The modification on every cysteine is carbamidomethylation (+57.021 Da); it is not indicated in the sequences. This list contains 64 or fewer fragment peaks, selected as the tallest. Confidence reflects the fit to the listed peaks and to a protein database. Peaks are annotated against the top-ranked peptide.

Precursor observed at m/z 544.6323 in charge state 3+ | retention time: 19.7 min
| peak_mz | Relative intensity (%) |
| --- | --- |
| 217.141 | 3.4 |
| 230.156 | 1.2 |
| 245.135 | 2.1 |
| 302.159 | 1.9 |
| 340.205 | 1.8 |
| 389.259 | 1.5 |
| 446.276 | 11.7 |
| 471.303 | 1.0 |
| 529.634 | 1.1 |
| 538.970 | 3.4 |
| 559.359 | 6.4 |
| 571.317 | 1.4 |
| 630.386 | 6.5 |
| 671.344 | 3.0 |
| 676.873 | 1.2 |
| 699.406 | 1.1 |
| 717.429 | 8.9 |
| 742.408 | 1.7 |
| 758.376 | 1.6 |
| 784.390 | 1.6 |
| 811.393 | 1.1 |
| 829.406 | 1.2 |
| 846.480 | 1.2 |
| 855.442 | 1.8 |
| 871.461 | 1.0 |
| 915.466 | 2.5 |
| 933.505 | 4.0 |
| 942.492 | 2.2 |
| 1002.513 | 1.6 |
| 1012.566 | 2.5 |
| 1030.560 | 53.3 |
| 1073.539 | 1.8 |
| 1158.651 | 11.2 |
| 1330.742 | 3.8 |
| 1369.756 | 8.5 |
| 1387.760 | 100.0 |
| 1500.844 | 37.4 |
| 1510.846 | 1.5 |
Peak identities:
y14 1387.76
y10 1030.56
y15 1500.84
y4 446.28
y11 1158.65
y7 717.43
y14-H2O 1369.76
y5 559.36
y9 933.51
y13 1330.74
a2 217.14
b9 915.47
b2 245.14
b3 302.16
b11 1073.54
y15-NH3++ 742.41
y3 389.26
y11-NH3++ 571.32
y8 846.48
Best candidate: MLGATKPSESALGTIR (0.99)
Molecular formula: C69H122N20O23S | Theoretical neutral mass: 1630.8712 Da | Matched intensity: 88% | Protein's organism: Phytophthora nicotianae

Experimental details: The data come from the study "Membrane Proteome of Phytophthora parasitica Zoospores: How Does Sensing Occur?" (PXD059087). The biological material was derived from Phytophthora nicotianae. Conditions of this sample: material: zoospore flagella membrane fraction; time: zoospore stage; medium: V8 liquid medium, then 2% water agar for 7 days, zoospores released in water; extract: membrane-enriched (Mem-PER), SDS-PAGE gel band in-gel tryptic digest. Proteins were digested with trypsin. Tandem mass spectra were obtained on timsTOF Pro.